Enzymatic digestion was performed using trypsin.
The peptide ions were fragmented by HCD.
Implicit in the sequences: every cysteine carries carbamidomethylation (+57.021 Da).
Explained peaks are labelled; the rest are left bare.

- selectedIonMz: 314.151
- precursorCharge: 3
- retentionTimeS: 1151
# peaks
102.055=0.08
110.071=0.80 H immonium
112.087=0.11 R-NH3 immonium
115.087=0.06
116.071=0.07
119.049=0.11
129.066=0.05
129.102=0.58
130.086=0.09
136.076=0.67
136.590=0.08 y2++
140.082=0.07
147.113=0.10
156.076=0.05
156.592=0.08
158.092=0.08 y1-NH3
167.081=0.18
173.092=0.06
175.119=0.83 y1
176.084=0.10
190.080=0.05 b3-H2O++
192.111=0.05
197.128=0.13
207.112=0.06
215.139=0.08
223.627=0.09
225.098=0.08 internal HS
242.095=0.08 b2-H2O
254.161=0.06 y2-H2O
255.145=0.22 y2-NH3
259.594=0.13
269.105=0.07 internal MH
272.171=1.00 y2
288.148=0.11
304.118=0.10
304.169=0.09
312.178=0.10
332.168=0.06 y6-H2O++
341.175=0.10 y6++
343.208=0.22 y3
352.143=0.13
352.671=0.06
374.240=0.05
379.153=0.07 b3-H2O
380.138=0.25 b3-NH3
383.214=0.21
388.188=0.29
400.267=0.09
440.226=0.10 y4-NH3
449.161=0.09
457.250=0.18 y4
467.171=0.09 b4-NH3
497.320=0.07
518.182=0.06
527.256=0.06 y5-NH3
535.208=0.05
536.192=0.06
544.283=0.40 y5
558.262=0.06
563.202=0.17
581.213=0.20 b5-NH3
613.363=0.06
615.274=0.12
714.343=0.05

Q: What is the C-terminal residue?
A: R = arginine.

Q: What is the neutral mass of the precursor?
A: The neutral mass is 939.431 Da, from (m/z − 1.00728) × 3.

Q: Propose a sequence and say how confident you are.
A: QMHSNAPR
Probability correct: 0.99

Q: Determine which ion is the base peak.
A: m/z 272.171 is identified as y2, representing the last 2 residues (PR), charge 1+.

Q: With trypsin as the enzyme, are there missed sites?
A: Zero missed sites.

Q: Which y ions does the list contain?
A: y1, y2, y3, y4, y5 and y6.